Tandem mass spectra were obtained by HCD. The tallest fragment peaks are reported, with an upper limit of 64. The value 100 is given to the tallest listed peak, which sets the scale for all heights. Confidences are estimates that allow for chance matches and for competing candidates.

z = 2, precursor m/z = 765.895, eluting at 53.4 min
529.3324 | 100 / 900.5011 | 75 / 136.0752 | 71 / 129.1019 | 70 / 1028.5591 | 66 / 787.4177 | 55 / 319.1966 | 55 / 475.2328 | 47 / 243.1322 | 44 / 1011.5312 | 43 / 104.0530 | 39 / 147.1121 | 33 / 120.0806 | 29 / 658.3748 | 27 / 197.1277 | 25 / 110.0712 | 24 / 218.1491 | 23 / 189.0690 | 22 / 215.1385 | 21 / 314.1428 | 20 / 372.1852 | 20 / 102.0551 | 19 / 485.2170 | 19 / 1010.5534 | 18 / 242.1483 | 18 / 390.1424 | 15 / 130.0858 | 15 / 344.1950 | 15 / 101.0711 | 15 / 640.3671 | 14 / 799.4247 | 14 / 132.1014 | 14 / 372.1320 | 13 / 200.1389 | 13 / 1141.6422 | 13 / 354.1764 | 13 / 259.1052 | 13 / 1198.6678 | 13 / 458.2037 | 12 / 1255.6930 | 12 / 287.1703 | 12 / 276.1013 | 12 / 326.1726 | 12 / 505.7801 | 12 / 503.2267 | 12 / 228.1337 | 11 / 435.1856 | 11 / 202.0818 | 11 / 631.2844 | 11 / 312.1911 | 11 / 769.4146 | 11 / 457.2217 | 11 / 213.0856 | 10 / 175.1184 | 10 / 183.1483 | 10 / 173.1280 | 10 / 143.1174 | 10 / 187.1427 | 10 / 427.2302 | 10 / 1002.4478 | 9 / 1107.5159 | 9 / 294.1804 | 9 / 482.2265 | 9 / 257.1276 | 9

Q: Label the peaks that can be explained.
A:
immonium Q	101.07
immonium E	102.06
immonium M	104.05
y1-H2O	129.10
y1-NH3	130.09
y1	147.11
IT-CO internal	187.14
b2	189.07
IT-H2O internal	197.13
y2-H2O	200.14
GSG internal	202.08
IT internal	215.14
y2	218.15
GGI internal	228.13
IQ internal	242.15
LE internal	243.13
GSGG internal	259.11
b3	276.10
PIT-H2O internal	294.18
PIT internal	312.19
y3	319.20
b5-H2O	372.13
b5	390.14
a6	475.23
b6-H2O	485.22
b6	503.23
y9-H2O^2	505.78
y5	529.33
b7	631.28
y6-H2O	640.37
y6	658.37
y7	787.42
y8	900.50
b10	1002.45
y9-H2O	1010.55
y9-NH3	1011.53
y9	1028.56
y10	1141.64
y11	1198.67
y12	1255.69

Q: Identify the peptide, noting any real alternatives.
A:
1. MGSGGIQLEEPITAK [99%]

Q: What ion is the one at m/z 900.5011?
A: The m/z 900.5011 peak is y8, meaning the last 8 residues (LEEPITAK), charge 1+.